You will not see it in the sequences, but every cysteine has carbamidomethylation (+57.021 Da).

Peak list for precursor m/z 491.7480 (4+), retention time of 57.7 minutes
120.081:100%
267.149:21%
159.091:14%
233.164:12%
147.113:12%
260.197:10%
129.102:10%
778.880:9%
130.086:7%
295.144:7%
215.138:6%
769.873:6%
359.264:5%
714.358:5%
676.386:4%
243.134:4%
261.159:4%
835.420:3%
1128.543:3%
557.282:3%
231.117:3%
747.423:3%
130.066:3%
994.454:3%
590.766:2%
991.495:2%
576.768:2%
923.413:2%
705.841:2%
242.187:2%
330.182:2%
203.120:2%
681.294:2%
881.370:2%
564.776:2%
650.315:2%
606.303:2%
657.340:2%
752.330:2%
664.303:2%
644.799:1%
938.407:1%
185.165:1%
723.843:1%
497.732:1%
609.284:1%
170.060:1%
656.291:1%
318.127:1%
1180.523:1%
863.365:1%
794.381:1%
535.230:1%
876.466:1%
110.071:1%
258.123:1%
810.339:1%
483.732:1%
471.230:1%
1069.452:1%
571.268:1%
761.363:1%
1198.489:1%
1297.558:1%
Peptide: FFLENGKHDEAWMVLK, very strong
Theoretical neutral mass: 1962.9662 Da
Precursor mass error: -1.7 ppm
Backbone bonds with an ion: 13 of 15
Measured neutral mass: 1962.963 Da
Order not shown by the fragments: G6-K7, W12-M13
Annotation: 110.07 [Imm-H]; 120.08 [Imm-F]; 129.10 [y1-H2O]; 130.09 [y1-NH3]; 147.11 [y1]; 159.09 [Imm-W]; 203.12 [MV-CO internal]; 215.14 [LE-CO internal]; 231.12 [MV internal]; 233.16 [FL-CO internal]; 242.19 [y2-H2O]; 243.13 [LE internal]; 258.12 [AW internal]; 260.20 [y2]; 261.16 [FL internal]; 267.15 [a2]; 295.14 [b2]; 318.13 [WM internal]; 330.18 [y5-NH3++]; 359.26 [y3]; 557.28 [y14+++]; 564.78 [y9++]; 606.30 [y15+++]; 609.28 [b10++]; 644.80 [b11++]; 657.34 [y11++]; 676.39 [y5]; 705.84 [y12-NH3++]; 714.36 [y12++]; 747.42 [y6]; 769.87 [y13-H2O++]; 778.88 [y13++]; 835.42 [y14++]; 876.47 [y7]; 991.50 [y8]; 1128.54 [y9]

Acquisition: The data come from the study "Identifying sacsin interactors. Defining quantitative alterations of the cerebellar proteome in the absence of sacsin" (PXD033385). Species in the dataset: Homo sapiens and Mus musculus. Conditions of this sample: strain: C57BL/6; material: cerebellum; genotype: wild type; extract: whole tissue lysate (8 M urea); method: Orbitrap Exploris 480. Enzyme: trypsin. Fragmented by HCD.